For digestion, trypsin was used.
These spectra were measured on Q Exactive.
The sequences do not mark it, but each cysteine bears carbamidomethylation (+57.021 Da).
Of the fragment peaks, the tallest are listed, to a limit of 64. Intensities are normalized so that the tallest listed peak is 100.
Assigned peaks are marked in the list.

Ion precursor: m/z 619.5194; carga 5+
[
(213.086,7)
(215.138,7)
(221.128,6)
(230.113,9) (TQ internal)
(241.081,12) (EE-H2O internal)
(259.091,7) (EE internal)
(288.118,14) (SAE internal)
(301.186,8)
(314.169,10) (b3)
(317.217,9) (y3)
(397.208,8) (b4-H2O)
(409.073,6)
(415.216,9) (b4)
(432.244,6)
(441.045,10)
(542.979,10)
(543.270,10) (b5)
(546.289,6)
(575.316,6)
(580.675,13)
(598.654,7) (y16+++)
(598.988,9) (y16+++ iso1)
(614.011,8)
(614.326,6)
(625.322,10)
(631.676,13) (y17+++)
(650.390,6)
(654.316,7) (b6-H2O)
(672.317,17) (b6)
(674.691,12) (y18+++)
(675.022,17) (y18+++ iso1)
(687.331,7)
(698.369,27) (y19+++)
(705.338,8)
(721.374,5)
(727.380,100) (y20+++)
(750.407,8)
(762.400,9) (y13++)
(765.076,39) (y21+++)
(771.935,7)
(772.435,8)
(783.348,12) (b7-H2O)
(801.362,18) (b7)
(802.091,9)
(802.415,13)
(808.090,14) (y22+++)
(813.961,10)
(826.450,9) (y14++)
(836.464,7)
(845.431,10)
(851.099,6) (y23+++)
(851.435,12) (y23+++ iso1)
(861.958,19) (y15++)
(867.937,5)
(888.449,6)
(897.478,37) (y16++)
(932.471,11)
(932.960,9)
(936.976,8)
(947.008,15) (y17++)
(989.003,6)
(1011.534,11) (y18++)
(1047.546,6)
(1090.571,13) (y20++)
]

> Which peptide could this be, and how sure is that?
LAETQEEISAEVAAKAERVHELNEEIGK [99%]

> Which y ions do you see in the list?
y3, y13, y14, y15, y16, y17, y18, y19, y20, y21, y22 and y23.

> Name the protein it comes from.
Putative RNA-binding protein Luc7-like 2 (LUC7L2, Q9Y383, Homo sapiens), residues 108 to 135 (other genes whose proteins hold it: 1).

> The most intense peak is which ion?
The peak at m/z 727.380 is y20+++: the last 20 residues (SAEVAAKAERVHELNEEIGK), charge 3+.